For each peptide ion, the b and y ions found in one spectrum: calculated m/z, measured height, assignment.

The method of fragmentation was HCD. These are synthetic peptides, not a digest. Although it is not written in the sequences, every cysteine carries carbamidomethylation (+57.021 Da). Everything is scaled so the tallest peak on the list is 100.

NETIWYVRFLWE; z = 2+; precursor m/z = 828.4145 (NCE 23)
(148.060, 4.1) <y_1>, (244.093, 42.6) <b_2>, (334.140, 53.4) <y_2>, (345.140, 25.9) <b_3>, (458.225, 13.2) <b_4>, (531.772, 5.4) <b_8^2>, (594.292, 4.2) <y_4>, (605.306, 7.1) <b_9^2>, (644.304, 9.7) <b_5>, (661.848, 3.4) <b_10^2>
(750.393, 31.4) <y_5>, (754.888, 7.5) <b_11^2>, (807.367, 6.8) <b_6>, (849.462, 24.4) <y_6>, (906.436, 3.4) <b_7>, (1012.525, 42.9) <y_7>, (1062.537, 11.5) <b_8>, (1198.604, 100.0) <y_8>, (1209.605, 7.5) <b_9>, (1311.688, 17.3) <y_9>
(1322.689, 57.9) <b_10>, (1412.736, 20.0) <y_10>, (1508.769, 2.7) <b_11>

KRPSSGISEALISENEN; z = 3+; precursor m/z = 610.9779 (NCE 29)
(133.061, 100.0) <y_1>, (262.103, 5.1) <y_2>, (285.203, 4.2) <b_2>, (363.716, 5.2) <b_7^2>, (376.146, 7.2) <y_3>, (407.233, 3.5) <b_8^2>, (471.754, 10.7) <b_9^2>, (507.272, 35.8) <b_10^2>, (563.814, 72.6) <b_11^2>, (592.221, 4.7) <y_5>
(613.342, 4.4) <b_6>, (620.356, 39.8) <b_12^2>, (663.872, 14.4) <b_13^2>, (726.426, 9.2) <b_7>, (728.394, 16.9) <b_14^2>, (785.415, 29.0) <b_15^2>, (849.936, 40.0) <b_16^2>, (942.500, 5.3) <b_9>, (1013.537, 7.0) <b_10>, (1126.621, 13.8) <b_11>
(1239.706, 5.5) <b_12>

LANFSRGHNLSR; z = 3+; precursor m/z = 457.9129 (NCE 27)
(175.119, 2.1) <y_1>, (185.128, 10.3) <b_2>, (262.151, 0.7) <y_2>, (299.171, 1.9) <b_3>, (313.672, 0.3) <y_5^2>, (342.183, 0.2) <y_6^2>, (375.235, 1.0) <y_3>, (442.230, 1.0) <b_8^2>, (463.749, 10.4) <y_8^2>, (489.278, 3.6) <y_4>
(499.252, 1.3) <b_9^2>, (537.284, 17.6) <y_9^2>, (594.305, 100.0) <y_10^2>, (599.310, 0.4) <b_11^2>, (626.337, 0.4) <y_5>, (629.824, 71.7) <y_11^2>, (683.358, 0.9) <y_6>, (746.394, 0.3) <b_7>

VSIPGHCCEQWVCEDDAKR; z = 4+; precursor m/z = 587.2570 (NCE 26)
(175.119, 1.5) <y_1>, (187.108, 9.6) <b_2>, (187.629, 0.4) <y_3^2>, (245.143, 0.7) <y_4^2>, (300.192, 1.1) <b_3>, (302.656, 0.7) <y_5^2>, (303.214, 0.4) <y_2>, (367.177, 0.4) <y_6^2>, (374.251, 1.4) <y_3>, (447.193, 6.0) <y_7^2>
(489.278, 1.6) <y_4>, (496.727, 4.6) <y_8^2>, (584.747, 2.2) <b_10^2>, (585.901, 0.3) <y_13^3>, (589.767, 4.8) <y_9^2>, (604.305, 2.9) <y_5>, (631.587, 4.1) <y_14^3>, (650.594, 1.6) <y_15^3>, (653.796, 1.4) <y_10^2>, (677.787, 0.8) <b_11^2>
(682.945, 100.0) <y_16^3>, (718.317, 1.0) <y_11^2>, (720.640, 15.9) <y_17^3>, (733.348, 4.8) <y_6>, (749.651, 12.3) <y_18^3>, (798.333, 0.8) <y_12^2>, (878.348, 2.0) <y_13^2>, (893.378, 16.8) <y_7>, (946.877, 0.8) <y_14^2>, (975.388, 1.1) <y_15^2>
(992.447, 5.5) <y_8>, (1023.914, 6.0) <y_16^2>, (1168.487, 0.4) <b_10>, (1178.526, 1.1) <y_9>